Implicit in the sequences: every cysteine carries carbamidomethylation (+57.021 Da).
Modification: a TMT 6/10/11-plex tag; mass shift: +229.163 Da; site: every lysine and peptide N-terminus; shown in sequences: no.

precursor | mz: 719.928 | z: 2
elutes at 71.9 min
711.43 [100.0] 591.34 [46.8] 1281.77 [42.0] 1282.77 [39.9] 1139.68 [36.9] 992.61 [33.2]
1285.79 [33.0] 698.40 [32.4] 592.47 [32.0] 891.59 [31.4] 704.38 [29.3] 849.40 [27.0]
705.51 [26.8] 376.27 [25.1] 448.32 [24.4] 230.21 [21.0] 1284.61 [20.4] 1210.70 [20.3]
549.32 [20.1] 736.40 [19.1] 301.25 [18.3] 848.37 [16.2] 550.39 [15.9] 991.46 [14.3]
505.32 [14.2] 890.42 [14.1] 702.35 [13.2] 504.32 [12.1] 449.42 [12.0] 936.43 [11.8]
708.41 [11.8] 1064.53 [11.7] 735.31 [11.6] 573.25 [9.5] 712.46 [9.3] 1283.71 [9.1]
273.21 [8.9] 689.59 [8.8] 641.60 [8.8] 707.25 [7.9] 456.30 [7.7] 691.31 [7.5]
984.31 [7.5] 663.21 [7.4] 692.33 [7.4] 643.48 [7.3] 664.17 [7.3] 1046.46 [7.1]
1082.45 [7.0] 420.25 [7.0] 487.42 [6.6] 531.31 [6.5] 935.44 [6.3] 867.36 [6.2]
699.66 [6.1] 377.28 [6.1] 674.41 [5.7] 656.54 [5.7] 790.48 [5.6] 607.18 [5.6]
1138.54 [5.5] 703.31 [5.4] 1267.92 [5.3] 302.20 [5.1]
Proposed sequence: AFTWLSQK
Conf.: confident, 99%
Not ruled out: n/a
Chemical formula: C63[13C]8H109N13[15N]2O16
Theoretical neutral mass: 1437.8386 Da
Intensity explained: 27%
Cleavages seen: 7 of 7
Source protein: Murinoglobulin-1 (Mug1, P28665)
Protein's organism: Mus musculus
Observed mass: 1437.841 Da
What each peak is:
a1+: 273.21
b1+: 301.25
y1+: 376.27
y1+ 13C: 377.28
a2+: 420.25
b2+: 448.32
y2+: 504.32
b3-H2O+: 531.31
b3+: 549.32
y3-H2O+: 573.25
y3+: 591.34
y4+: 704.38
b4+: 735.31
b5+: 848.37
y5+: 890.42
b6+: 935.44
y6+: 991.46
b7-NH3+: 1046.46
y7+: 1138.54

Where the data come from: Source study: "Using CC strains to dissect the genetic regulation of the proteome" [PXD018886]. Material from Mus musculus was analysed. The sample: material: liver; strain: Collaborative Cross inbred strains (mixed); mixed: 10 Collaborative Cross mice of both sexes plus pooled reference channel. Protease used: trypsin. Instrument: Orbitrap Fusion Lumos; fragmentation: CID. MS2 resolution: low (0.5 m/z tolerance).